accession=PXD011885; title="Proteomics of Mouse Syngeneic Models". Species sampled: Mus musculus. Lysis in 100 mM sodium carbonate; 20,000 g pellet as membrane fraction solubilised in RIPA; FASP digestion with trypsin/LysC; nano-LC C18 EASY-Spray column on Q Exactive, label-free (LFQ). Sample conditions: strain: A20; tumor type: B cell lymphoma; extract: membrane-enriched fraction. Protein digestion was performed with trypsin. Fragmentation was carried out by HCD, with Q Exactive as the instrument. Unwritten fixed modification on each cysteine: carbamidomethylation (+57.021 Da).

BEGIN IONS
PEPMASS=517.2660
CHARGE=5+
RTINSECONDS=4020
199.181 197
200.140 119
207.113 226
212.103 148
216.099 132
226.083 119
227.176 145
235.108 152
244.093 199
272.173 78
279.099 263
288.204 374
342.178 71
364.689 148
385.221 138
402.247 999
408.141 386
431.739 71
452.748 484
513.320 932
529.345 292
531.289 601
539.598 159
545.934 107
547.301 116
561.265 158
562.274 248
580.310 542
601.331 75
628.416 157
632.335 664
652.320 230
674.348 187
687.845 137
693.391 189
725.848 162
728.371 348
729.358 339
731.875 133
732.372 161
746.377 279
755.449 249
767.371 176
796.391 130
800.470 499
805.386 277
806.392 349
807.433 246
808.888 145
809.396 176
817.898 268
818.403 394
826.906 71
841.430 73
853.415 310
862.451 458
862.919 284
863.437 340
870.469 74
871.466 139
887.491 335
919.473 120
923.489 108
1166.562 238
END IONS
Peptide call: DQQQRPLYHHFTTAINTENIR (0.99)
Molecular formula: C112H172N36O35; Error: +5.8 ppm; Intensity explained: 38%; Backbone bonds with an ion: 10 of 20; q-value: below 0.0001; Protein's organism: Mus musculus; Measured neutral mass: 2581.294 Da; Order not shown by the fragments: D1-Q2, Q3-H9, A14-I15, I20-R21
Ion assignments:
ion	m/z
a2	216.10
b2-H2O	226.08
b2	244.09
y2	288.20
y6-H2O++	364.69
y3-NH3	385.22
y3	402.25
y4	531.29
y5	632.34
b10++	652.32
b11++	725.85
y6-H2O	728.37
y6-NH3	729.36
y6	746.38
b12-H2O++	767.37
b13-H2O++	817.90
b13-H2O++ M+1	818.40
b13++	826.91
b14-H2O++	853.42
b9	1166.56